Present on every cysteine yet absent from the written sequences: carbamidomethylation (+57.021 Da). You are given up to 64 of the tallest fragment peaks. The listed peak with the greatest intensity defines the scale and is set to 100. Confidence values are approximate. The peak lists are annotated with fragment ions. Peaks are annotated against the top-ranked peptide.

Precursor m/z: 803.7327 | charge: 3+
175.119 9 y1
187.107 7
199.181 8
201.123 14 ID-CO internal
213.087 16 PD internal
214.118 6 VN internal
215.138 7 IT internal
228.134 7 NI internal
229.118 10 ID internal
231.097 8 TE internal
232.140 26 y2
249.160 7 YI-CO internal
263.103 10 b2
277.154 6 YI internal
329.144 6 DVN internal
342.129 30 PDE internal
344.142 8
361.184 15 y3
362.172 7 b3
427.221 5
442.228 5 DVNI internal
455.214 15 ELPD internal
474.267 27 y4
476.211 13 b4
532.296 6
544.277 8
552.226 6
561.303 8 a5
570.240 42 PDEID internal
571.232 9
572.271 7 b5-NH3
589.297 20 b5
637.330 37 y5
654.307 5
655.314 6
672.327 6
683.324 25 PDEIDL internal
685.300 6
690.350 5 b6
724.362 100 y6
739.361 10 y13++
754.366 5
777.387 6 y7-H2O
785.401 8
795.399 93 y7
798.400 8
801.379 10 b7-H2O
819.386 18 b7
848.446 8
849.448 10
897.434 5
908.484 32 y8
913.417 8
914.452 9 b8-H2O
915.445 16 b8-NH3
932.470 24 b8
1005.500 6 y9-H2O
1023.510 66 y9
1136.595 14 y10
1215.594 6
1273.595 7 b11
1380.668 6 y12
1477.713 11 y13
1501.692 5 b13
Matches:
1. FDVNITELPDEIDLASYIEGR (high)
Modified residues: none | Molecular formula: C107H165N25O38 | Precursor error: +0.6 ppm | Explained intensity: 86% | Cleavages seen: 18 of 20 | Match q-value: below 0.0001 | Neutral mass: 2408.176 Da | Residues the ladder does not order: F1-D2, D10-E11

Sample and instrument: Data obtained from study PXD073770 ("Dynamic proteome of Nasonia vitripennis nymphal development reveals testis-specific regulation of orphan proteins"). This one is from Nasonia vitripennis. Digestion was done with trypsin. Data acquired on Q Exactive HF.